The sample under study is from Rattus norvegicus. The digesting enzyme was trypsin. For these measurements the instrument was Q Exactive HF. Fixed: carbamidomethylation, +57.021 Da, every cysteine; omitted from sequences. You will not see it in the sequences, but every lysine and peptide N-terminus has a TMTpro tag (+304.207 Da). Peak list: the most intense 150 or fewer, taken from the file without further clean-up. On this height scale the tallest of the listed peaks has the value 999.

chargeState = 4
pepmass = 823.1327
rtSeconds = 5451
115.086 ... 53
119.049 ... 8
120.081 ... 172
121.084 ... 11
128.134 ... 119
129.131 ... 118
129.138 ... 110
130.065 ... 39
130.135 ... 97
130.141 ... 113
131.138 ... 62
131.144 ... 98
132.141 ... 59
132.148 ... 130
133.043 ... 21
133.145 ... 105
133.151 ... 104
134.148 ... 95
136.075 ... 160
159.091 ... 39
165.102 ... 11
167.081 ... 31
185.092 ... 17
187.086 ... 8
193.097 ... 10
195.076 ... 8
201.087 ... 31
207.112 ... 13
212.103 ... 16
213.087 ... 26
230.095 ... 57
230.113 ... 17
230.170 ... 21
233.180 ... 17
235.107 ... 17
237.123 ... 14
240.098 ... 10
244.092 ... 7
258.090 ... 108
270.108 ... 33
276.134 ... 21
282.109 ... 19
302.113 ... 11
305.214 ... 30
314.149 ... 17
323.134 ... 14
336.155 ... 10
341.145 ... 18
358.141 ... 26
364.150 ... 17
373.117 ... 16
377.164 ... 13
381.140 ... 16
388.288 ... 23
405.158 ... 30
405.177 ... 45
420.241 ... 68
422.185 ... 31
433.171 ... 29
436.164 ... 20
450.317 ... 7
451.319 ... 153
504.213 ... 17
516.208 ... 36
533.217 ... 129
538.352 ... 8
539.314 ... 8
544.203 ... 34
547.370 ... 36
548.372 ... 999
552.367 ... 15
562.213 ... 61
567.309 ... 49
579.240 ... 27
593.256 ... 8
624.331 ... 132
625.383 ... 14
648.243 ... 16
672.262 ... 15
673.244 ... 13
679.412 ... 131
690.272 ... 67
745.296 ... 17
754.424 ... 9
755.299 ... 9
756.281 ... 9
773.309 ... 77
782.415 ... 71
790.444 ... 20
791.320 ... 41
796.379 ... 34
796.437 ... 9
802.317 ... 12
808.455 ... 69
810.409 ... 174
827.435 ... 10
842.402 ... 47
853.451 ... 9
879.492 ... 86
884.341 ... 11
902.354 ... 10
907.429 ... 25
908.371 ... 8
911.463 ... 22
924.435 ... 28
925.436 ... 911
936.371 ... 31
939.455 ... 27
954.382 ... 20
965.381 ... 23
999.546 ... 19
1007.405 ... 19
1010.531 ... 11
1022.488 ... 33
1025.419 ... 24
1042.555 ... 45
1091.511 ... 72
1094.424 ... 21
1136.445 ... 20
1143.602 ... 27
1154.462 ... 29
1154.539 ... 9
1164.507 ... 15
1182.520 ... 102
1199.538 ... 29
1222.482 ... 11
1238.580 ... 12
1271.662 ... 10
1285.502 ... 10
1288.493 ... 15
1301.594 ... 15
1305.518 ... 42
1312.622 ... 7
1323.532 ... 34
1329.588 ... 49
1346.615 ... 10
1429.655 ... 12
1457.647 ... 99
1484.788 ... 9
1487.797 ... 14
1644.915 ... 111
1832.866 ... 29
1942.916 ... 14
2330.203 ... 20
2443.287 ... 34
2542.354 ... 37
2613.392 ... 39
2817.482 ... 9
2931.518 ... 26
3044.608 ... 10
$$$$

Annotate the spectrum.
y1 +K 451.32 | y2 +P 548.37 | y3 +M 679.41 | y4 +E 808.46 | y5 +A 879.49 | y6 +Y 1042.56 | y7 +T 1143.60 | y8 +Q 1271.66 | y13 1832.87 | b1 +D 420.24 | b2 +F 567.31 | b3 +G 624.33 | b4 +W 810.41 | b5 +D 925.44 | b6 +P 1022.49 | b7 +C 1182.52 | b8 +F 1329.59 | b9 +Q 1457.65 | y4-H2O 790.44 | y14-H2O 1942.92 | b5-H2O 907.43 | b7-H2O 1164.51 | a2 539.31 | a4 782.42 | a8 1301.59 | a9 1429.66 | internal DP-CO 185.09 | internal AE 201.09 | internal YA-CO 207.11 | internal QT-H2O 212.10 | internal DP 213.09 | internal PC-CO 230.10 | internal QT 230.11 | internal YA 235.11 | internal PC 258.09 | internal PDG 270.11 | internal FQ 276.13 | internal WD 302.11 | internal TYA 336.16 | internal QPD 341.15 | internal EMP 358.14 | internal YAE 364.15 | internal DPC 373.12 | internal PCF 405.16 | internal PDGY 433.17 | internal CFQ 436.16 | internal PCFQ 533.22 | internal PDGYE 562.21 | internal PDGYEQ 690.27 | internal PCFQPD 745.30 | Imm-F 120.08 | Imm-C(cam) 133.04 | Imm-Y 136.08 | Imm-W 159.09 | cleaved tag 305.21 | reporter ion 128.13 | reporter ion 129.13 | reporter ion 129.14 | reporter ion 130.14 | reporter ion 130.14 | reporter ion 131.14 | reporter ion 131.14 | reporter ion 132.14 | reporter ion 132.15 | reporter ion 133.15 | reporter ion 133.15 | reporter ion 134.15 | Imm-F isotope 121.08

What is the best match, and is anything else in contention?
DFGWDPCFQPDGYEQTYAEMPK
Probability correct: 0.99

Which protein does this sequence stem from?
Inosine triphosphate pyrophosphatase (Itpa, D3ZW55), residues 148 to 169.

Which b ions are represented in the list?
b1, b2, b3, b4, b5, b6, b7, b8 and b9.

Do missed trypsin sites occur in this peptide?
Count: 0.

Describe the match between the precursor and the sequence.
Theoretical m/z = 823.1330, thus error = -0.4 ppm.